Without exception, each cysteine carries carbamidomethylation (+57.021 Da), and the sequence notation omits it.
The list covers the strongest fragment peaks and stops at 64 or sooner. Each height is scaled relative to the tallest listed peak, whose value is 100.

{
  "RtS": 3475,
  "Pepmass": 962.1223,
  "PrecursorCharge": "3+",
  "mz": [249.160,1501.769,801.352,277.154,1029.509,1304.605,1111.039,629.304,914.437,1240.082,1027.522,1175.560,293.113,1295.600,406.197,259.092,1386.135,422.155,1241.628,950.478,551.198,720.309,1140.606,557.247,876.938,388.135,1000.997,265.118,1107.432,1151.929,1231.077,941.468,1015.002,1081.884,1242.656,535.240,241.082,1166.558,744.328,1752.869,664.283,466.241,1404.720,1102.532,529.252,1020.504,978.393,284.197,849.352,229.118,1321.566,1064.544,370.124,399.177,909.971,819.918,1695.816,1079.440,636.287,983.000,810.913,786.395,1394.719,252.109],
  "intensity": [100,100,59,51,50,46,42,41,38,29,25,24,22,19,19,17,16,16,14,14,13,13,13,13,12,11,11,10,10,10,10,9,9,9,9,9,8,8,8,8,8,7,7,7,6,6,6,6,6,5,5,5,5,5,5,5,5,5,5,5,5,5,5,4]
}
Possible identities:
  IYEEEYGTFGGHPYTLLIGDYSFGR (prob. 99%)
PTMs: none | Molecular formula: C135H186N30O41 | Precursor error: +2.0 ppm | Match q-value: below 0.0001 | Protein: Type VI secretion system contractile sheath large subunit (tssC, Q0JYF9) | Protein positions: 154-178 | Order not shown by the fragments: Y14-T15, S22-R25
Interpreted peaks:
- y4, 466.241
- y5, 629.304
- y6, 744.328
- y7, 801.352
- y8, 914.437
- y9, 1027.522
- y10, 1140.606
- y12, 1404.720
- y13, 1501.769
- y14 2+, 819.918
- y16, 1752.869
- y16 2+, 876.938
- y17 2+, 950.478
- y18 2+, 1000.997
- y19 2+, 1029.509
- y20 2+, 1111.039
- y21 2+, 1175.560
- y22 2+, 1240.082
- y23 2+, 1304.605
- y24 2+, 1386.135
- b2, 277.154
- b3, 406.197
- b4, 535.240
- b5, 664.283
- y14-H2O 2+, 810.913
- y17-H2O 2+, 941.468
- y19-H2O 2+, 1020.504
- y20-NH3 2+, 1102.532
- y21-H2O 2+, 1166.558
- y22-H2O 2+, 1231.077
- y23-H2O 2+, 1295.600
- a2, 249.160
- a5, 636.287
- int(EE-H2O), 241.082
- int(GGH), 252.109
- int(EE), 259.092
- int(YT), 265.118
- int(LIG), 284.197
- int(YE), 293.113
- int(EEE-H2O), 370.124
- int(EEE), 388.135
- int(FGGH), 399.177
- int(YEE), 422.155
- int(YEEE), 551.198

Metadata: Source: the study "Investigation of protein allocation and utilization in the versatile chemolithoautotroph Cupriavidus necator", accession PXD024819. Sample from Cupriavidus necator H16. Sample conditions: strain: H16 (DSM 428); genome: GCA_000009285.2; material: whole cells; setting: chemostat steady state; medium: minimal medium, ammonium limitation (fructose carbon source); dilution rate: 0.20 per hour. The proteins underwent trypsin digestion. MS instrument: Q Exactive HF | fragmentation: HCD.